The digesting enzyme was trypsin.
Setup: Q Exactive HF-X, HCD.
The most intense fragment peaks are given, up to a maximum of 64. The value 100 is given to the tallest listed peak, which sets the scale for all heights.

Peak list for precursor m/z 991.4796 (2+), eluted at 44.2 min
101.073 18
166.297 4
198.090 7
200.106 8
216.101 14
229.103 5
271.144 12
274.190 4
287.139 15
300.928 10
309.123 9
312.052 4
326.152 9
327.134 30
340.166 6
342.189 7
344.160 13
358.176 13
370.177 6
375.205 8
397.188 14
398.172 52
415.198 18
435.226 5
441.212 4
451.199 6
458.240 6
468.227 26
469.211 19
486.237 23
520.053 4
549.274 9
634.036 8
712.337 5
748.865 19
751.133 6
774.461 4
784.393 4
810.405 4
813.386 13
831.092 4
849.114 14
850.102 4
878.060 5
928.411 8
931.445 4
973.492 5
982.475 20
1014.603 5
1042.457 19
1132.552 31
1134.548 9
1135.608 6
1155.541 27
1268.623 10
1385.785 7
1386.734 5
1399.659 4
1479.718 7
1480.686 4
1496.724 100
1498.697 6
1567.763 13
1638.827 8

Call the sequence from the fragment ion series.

The neutral mass is 1980.945 Da for the 2+ precursor at m/z 991.4796.

y ladder as read from the C-terminus, with water plus a proton (19.018) as the base:
y(n) 435.226: +416.208 = an unresolved gap
y(n) 549.274: +114.048 = N
y(n) 712.337: +163.063 = Y
y(n) 813.386: +101.049 = T
y(n) 928.411: +115.025 = D
y(n) 1042.457: +114.046 = N
y(n) 1155.541: +113.084 = L/I
y(n) 1268.623: +113.082 = L/I
y(n) 1399.659: +131.036 = M
y(n) 1496.724: +97.065 = P
y(n) 1567.763: +71.039 = A
What is left from the last y ion to MH+: 414.19 = an unresolved gap

Here is the b series, read from the N-terminus and starting from a proton (1.007):
b2 216.101: +215.094 = possibly N + T, or Q + S (order not shown)
b3 344.160: +128.059 = Q
b4 415.198: +71.038 = A
b5 486.237: +71.039 = A

From these steps alone: [215.094]QAAPMLLNDTYN[416.208]. L is written for L/I.

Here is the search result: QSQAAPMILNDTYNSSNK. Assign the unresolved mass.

- QS: calculated 215.091, observed 215.094
- SSNK: calculated 416.202, observed 416.208
Its calculated mass is 1980.921 Da, and the precursor gives 1980.945.

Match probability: 99%
Annotated peaks: a1+ 101.073; b2-H2O+ 198.090; internal QA 200.106; b2+ 216.101; internal PM 229.103; internal QAA 271.144; internal SQA 287.139; b3-H2O+ 326.152; b3-NH3+ 327.134; internal PMI 342.189; b3+ 344.160; internal SQAA 358.176; b4-H2O+ 397.188; b4-NH3+ 398.172; b4+ 415.198; y4+ 435.226; a5+ 458.240; b5-H2O+ 468.227; b5-NH3+ 469.211; b5+ 486.237; y5+ 549.274; y6+ 712.337; y13++ 748.865; y7+ 813.386; y8+ 928.411; p-H2O++ 982.475; y9+ 1042.457; y10+ 1155.541; y11+ 1268.623; y12+ 1399.659; y13+ 1496.724; y14+ 1567.763